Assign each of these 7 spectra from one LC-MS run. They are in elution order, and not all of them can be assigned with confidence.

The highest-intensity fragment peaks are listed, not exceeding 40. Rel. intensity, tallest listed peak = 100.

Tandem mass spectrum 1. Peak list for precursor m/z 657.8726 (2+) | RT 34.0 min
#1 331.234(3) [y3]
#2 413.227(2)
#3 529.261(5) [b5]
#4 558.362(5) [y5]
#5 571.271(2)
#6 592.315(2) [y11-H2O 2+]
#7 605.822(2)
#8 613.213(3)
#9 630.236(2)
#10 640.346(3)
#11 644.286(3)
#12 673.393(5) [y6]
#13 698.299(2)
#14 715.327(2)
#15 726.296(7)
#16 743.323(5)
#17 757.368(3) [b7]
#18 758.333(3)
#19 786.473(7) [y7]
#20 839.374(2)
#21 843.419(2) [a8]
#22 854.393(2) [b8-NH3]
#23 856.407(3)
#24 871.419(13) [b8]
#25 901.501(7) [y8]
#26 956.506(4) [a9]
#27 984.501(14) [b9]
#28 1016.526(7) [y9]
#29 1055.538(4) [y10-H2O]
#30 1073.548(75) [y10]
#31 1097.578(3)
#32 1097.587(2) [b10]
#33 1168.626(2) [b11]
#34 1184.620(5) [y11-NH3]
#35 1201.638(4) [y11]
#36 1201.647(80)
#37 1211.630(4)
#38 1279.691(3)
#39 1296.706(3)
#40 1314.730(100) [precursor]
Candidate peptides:
- IKGDN[Deamidated]IDNILAK (prob. 0.99)

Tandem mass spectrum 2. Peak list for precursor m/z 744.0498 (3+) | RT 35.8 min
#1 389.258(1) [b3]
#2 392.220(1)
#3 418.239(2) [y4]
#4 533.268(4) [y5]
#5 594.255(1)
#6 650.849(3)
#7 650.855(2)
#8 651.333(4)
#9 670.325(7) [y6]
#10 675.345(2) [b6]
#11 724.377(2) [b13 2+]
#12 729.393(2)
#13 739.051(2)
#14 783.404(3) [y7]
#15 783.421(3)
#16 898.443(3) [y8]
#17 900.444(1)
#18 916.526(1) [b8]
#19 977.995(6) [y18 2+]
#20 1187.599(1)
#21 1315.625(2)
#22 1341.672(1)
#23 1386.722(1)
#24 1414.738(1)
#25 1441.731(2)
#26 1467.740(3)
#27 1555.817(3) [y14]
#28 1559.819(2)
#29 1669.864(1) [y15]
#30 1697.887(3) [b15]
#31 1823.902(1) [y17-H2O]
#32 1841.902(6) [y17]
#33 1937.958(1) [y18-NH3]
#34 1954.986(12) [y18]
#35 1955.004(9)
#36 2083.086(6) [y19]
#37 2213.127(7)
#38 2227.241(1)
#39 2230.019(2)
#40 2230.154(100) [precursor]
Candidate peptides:
- FKLGN[Deamidated]NLKSESIDIHDVSGR (prob. 0.50)
- FKLGNN[Deamidated]LKSESIDIHDVSGR (prob. 0.45)
Too few site-determining ions to place the modification firmly.

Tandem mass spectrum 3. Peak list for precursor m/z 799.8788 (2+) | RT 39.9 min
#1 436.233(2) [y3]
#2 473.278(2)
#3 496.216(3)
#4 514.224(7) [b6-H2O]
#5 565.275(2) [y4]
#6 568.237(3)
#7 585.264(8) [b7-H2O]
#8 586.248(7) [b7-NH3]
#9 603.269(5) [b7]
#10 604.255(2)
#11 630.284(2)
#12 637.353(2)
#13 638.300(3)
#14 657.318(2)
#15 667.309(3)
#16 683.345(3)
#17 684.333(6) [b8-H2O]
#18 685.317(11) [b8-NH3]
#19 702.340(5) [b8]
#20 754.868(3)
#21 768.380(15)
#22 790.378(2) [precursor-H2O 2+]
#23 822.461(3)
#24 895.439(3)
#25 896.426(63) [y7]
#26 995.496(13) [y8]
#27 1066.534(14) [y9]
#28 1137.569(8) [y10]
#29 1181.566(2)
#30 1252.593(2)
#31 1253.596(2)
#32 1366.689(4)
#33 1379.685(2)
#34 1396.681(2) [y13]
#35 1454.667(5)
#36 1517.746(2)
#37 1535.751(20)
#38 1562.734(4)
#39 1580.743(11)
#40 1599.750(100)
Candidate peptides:
- SNTGTAAVPSFQ[Deamidated]NFR selected as M+1 (prob. 0.90)

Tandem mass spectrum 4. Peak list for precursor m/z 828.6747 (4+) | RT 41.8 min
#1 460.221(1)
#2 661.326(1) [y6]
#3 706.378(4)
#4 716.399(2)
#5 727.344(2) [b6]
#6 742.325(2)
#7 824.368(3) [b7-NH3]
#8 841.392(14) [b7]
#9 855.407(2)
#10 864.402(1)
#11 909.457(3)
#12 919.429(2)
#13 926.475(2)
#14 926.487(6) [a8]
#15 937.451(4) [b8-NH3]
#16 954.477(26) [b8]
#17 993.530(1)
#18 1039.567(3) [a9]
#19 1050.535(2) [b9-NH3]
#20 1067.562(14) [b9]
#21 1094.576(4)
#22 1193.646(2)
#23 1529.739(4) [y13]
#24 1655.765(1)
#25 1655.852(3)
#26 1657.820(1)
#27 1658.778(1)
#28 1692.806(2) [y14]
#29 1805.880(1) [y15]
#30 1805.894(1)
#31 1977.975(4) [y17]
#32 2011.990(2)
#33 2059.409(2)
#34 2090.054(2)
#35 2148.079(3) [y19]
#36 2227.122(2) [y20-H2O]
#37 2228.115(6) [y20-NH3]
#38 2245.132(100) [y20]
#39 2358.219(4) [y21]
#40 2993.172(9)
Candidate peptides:
- VNRQ[Deamidated]NNNLIPGIATLYPHKYDIDANNQSK (prob. 0.25)
- VN[Deamidated]RQNNNLIPGIATLYPHKYDIDANNQSK (prob. 0.20)
- VNRQN[Deamidated]NNLIPGIATLYPHKYDIDANNQSK (prob. 0.20)
- VNRQNN[Deamidated]NLIPGIATLYPHKYDIDANNQSK (prob. 0.15)
- another sequence or form (prob. 0.20)
Too few site-determining ions to place the modification firmly.

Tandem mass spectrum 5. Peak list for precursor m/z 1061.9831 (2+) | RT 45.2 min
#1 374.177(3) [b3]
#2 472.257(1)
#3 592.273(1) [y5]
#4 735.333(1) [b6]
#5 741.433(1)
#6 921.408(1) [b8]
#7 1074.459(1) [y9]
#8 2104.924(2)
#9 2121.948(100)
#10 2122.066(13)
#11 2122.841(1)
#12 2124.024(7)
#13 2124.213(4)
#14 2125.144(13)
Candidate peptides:
- MIQ[Deamidated]VFDGEKGYFDQ[Deamidated]MGQK (prob. 0.45)
- MIQ[Deamidated]VFDGEKGYFDQMGQ[Deamidated]K (prob. 0.40)
- another sequence or form (prob. 0.15)
Too few site-determining ions to place the modification firmly.

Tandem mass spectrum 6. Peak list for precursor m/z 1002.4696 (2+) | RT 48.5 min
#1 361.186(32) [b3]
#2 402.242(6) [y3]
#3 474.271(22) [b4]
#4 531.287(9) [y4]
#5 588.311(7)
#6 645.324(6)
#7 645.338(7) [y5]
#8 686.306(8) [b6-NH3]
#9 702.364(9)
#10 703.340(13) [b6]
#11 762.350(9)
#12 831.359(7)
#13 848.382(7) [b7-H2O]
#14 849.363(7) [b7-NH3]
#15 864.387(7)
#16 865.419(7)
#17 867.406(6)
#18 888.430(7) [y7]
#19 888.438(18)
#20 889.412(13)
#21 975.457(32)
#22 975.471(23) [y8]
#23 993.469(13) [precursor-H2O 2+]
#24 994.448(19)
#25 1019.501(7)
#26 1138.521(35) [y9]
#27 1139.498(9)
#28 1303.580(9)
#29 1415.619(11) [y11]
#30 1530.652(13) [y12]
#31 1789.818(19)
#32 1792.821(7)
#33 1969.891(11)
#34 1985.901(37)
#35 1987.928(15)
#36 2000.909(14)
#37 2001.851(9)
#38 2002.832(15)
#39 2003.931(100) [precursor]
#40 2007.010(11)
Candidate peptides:
- VNFIN[Deamidated]NYYSGWNENIR (prob. 0.50)
- VNFINN[Deamidated]YYSGWNENIR (prob. 0.30)
- VNFINNYYSGWNENIR selected as M+1 (prob. 0.15)

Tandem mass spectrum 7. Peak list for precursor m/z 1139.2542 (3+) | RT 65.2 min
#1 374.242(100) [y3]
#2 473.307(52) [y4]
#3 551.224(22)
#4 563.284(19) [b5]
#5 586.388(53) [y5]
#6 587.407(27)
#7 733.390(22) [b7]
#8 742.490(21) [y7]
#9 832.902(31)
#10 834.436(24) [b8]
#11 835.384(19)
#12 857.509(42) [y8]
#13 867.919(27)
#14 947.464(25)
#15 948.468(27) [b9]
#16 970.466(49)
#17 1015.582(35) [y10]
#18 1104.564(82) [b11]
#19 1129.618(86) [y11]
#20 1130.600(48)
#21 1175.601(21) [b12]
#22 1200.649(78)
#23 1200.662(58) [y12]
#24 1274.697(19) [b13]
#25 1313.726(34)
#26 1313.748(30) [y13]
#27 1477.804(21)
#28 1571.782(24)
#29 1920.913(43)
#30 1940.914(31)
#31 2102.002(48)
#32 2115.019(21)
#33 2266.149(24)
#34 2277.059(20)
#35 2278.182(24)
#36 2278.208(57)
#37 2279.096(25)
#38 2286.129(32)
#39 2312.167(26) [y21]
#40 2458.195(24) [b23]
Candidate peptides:
- VFSQTGLTNGVAVNN[Deamidated]C[Carbamidomethyl]YLYLANGTDGVIVLNK (prob. 0.35)
- VFSQTGLTNGVAVN[Deamidated]NC[Carbamidomethyl]YLYLANGTDGVIVLNK (prob. 0.30)
- VFSQTGLTNGVAVNNC[Carbamidomethyl]YLYLANGTDGVIVLNK selected as M+1 (prob. 0.15)
- another sequence or form (prob. 0.20)

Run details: Source organism: Chryseobacterium nematophagum. Experimental condition: material: culture supernatant (secreted proteins); genotype: wild type; time: overnight culture; extract: TCA precipitation. Digestion was done with trypsin. These spectra were measured on timsTOF HT.